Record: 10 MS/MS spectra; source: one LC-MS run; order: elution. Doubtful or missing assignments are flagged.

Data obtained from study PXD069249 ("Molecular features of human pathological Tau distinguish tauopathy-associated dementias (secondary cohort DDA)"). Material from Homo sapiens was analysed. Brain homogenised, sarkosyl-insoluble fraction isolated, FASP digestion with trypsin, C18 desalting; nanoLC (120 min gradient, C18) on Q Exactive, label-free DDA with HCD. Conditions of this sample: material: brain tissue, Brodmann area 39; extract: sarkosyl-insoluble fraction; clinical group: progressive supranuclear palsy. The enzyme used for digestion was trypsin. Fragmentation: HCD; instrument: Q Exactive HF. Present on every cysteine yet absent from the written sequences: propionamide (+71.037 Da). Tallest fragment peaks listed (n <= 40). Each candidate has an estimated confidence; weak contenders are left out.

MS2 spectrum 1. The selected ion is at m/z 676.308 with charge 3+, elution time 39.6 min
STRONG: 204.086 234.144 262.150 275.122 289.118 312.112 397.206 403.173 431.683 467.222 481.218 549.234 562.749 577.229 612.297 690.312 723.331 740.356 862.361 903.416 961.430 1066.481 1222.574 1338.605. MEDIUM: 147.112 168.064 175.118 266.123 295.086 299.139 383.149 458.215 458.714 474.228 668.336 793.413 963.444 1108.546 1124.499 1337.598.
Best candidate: CHAGHLN(deam)GVYYQGGTYSK (firm)
Fragment annotation: y1 = 147.11; y2 = 234.14; internal HAG = 266.12; b5^2 = 289.12; b2 = 312.11; b3 = 383.15; y3 = 397.21; b7^2 = 403.17; b8^2 = 431.68; b9^2 = 481.22; a5 = 549.23; b10^2 = 562.75; b5 = 577.23; y6 = 612.30; b6 = 690.31; y7-NH3 = 723.33; y7 = 740.36; b8 = 862.36; y8 = 903.42; b9 = 961.43; y9 = 1066.48; b10 = 1124.50; y11 = 1222.57; y12 = 1337.60; y12 isotope = 1338.61

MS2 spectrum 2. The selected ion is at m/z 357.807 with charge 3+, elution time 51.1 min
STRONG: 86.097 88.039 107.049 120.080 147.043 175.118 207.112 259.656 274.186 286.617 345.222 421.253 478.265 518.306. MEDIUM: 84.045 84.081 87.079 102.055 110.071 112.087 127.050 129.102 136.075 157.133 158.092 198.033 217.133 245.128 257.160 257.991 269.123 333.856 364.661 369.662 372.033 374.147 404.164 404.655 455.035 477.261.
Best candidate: DDNGVPFVR and an iron(III) ion in place of three protons (+52.911 Da), position not fixed by the fragments (good)
Fragment annotation: imm D = 88.04; imm R-NH3 = 112.09; imm F = 120.08; y1-NH3 = 158.09; y1 = 175.12; internal PF-CO = 217.13; internal PF = 245.13; y2-NH3 = 257.16; y4^2 = 259.66; y2 = 274.19; y3 = 421.25; b4 = 455.04; y4 = 518.31

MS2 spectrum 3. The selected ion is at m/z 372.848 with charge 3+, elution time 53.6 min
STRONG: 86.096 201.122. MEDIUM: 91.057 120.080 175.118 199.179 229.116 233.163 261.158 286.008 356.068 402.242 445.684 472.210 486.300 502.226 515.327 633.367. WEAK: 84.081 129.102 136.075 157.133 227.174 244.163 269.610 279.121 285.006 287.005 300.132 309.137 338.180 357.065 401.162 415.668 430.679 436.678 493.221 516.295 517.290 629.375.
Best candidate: no peptide assigned

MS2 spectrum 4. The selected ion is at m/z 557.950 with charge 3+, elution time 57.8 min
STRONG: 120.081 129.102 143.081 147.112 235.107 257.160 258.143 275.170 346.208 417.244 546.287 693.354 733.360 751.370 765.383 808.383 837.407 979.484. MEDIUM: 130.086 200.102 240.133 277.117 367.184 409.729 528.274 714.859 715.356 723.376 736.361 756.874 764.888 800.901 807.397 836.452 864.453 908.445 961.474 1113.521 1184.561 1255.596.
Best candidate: AATSRYTLN(deam)FEAAQK (firm)
Fragment annotation: imm F = 120.08; y1-H2O = 129.10; y1-NH3 = 130.09; b2 = 143.08; y1 = 147.11; internal AQ = 200.10; y2-H2O = 257.16; y2-NH3 = 258.14; y2 = 275.17; internal FE = 277.12; y3 = 346.21; b7-H2O^2 = 367.18; y4 = 417.24; y5-H2O = 528.27; y5 = 546.29; y6 = 693.35; y12^2 = 714.86; y12^2 isotope = 715.36; a7 = 723.38; b7-H2O = 733.36; b7 = 751.37; y13-NH3^2 = 756.87; y13^2 = 765.38; y14^2 = 800.90; y7 = 808.38; b8 = 864.45; b9-H2O = 961.47; b9 = 979.48; b11 = 1255.60

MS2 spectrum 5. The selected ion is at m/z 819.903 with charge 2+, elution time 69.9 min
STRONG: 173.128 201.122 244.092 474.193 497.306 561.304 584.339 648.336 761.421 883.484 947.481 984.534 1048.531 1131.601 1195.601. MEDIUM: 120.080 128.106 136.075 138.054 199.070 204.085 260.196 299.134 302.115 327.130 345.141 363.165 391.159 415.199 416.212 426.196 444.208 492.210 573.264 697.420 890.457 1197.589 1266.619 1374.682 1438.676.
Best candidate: VTN(deam)GAFTGEISP(ox)GMIK (tentative); else VTN(deam)GAFTGEISPGM(ox)IK (tentative)
Fragment annotation (top candidate): imm F = 120.08; a2 = 173.13; b2 = 201.12; internal N(deam)GA = 244.09; y2 = 260.20; internal P(ox)GM = 302.12; internal TN(deam)GA = 345.14; internal N(deam)GAF = 391.16; internal P(ox)GMI = 415.20; a5 = 416.21; b5-H2O = 426.20; b5 = 444.21; y5 = 561.30; b6-H2O = 573.26; y6 = 648.34; y7 = 761.42; y8 = 890.46; y9 = 947.48; y10 = 1048.53; y11 = 1195.60; y14 = 1438.68

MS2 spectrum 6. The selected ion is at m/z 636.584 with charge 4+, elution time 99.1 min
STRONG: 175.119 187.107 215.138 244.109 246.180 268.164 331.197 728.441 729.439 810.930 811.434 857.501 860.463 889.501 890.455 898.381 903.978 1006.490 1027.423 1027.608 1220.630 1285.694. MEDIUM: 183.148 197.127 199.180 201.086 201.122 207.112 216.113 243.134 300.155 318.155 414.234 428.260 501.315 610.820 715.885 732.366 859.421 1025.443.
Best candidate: YIN(deam)GLDPEPLPLMDLCRRSIR (tentative); else YINGLDPEPLPLMDLCRRSIR as its M+1 isotope (speculative)
Fragment annotation (top candidate): y1 = 175.12; y9^2 = 610.82; y11^2 = 715.89; y9 = 1220.63

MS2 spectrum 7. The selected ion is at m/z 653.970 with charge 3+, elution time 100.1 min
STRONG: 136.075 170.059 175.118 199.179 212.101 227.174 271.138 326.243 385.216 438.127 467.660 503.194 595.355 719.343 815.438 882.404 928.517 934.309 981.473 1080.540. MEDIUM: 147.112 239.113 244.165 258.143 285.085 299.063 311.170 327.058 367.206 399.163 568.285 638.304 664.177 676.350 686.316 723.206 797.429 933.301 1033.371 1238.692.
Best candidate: VGNPWDPNVLYGPLHTK, carrying an iron(III) ion in place of three protons (+52.911 Da) at an undetermined site (good)
Fragment annotation: imm Y = 136.08; y1 = 147.11; b3 = 271.14; internal PNV = 311.17; y3-H2O = 367.21; y3 = 385.22; y5 = 595.36; y7-H2O = 797.43; y7 = 815.44; y8 = 928.52; b8 = 933.30; y11 = 1238.69

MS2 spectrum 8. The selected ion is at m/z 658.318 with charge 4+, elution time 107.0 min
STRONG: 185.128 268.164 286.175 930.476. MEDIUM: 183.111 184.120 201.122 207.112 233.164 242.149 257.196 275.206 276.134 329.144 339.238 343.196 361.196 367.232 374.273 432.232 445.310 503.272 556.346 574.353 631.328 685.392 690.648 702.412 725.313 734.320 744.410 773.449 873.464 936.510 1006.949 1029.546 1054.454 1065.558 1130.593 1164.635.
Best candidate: AITVFSPDGHLFQVEYAQEAVKK plus an iron(III) ion in place of three protons (+52.911 Da), site not determined (good)
Fragment annotation: internal TV-H2O = 183.11; b2 = 185.13; internal TV = 201.12; y2-H2O = 257.20; b3-H2O = 268.16; y2 = 275.21; internal FQ = 276.13; b3 = 286.18; internal AQE = 329.14; y6-NH3^2 = 343.20; b4-H2O = 367.23; y3 = 374.27; y4 = 445.31; y5-H2O = 556.35; y5 = 574.35; y6 = 702.41; y7 = 773.45; y8 = 936.51; y9 = 1065.56

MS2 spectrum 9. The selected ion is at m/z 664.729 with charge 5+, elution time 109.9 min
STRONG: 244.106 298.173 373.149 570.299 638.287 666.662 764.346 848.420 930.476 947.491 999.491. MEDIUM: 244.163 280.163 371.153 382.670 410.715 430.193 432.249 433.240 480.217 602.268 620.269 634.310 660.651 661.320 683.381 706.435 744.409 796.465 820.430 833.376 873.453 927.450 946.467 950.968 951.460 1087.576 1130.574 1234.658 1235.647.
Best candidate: unassigned

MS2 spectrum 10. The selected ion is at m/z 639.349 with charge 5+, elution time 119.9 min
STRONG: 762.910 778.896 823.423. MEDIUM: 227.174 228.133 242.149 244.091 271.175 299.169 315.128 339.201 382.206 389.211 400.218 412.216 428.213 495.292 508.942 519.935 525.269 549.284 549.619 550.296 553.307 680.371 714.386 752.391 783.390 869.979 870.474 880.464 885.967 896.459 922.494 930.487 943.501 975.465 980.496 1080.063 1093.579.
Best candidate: IAGDAPLQGVLGGALTIP(ox)CHVHYLRPPPSR (speculative)
Fragment annotation: internal LGG = 228.13; b3 = 242.15; internal AGD = 244.09; internal LQG = 299.17; internal AGDA = 315.13; internal PLQ = 339.20; a5 = 400.22; b5 = 428.21; internal PLQGV = 495.29; b6 = 525.27; y13^3 = 549.28; y5 = 553.31; b9 = 823.42; b10 = 922.49; y15^2 = 930.49